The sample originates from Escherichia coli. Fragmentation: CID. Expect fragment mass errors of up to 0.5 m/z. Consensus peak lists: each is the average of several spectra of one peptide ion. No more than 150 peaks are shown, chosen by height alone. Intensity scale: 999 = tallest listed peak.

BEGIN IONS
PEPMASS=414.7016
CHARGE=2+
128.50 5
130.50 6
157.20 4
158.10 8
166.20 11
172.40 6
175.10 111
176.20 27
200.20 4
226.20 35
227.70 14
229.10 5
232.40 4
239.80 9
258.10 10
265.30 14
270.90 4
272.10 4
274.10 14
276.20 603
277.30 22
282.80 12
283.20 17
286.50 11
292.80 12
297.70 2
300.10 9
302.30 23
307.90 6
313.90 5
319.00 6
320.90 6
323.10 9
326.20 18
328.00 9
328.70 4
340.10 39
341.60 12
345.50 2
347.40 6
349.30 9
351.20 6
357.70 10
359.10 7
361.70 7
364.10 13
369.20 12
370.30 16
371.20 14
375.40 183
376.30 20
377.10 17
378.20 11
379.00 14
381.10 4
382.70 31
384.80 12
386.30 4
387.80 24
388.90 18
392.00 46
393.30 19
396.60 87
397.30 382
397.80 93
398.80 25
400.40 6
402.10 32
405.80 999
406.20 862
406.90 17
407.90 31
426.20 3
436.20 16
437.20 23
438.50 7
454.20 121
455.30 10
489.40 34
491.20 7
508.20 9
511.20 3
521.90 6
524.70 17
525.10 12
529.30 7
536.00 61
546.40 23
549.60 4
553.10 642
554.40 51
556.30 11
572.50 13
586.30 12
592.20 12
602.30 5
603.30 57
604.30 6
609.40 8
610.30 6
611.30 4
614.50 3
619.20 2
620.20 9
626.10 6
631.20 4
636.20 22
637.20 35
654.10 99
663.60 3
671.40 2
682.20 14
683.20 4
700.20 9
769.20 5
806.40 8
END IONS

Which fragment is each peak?
175.10 y(1), 276.20 y(2), 375.40 y(3), 489.40 y(4), 546.40 y(5), 603.30 y(6), 302.30 y(6)^2, 226.20 b(2), 340.10 b(4), 454.20 b(5), 553.10 b(6), 654.10 b(7), 437.20 b(5)-17, 636.20 b(7)-18, 637.20 b(7)-17, 405.80 p-18^2, 376.30 y(3) 13C, 455.30 b(5) 13C, 604.30 y(6) 13C

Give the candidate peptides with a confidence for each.
- Q(-17.03)NGGNVTR | firm, 99%

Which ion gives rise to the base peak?
The ion at m/z 405.80 is p-18^2, corresponding to the whole peptide after loss of water.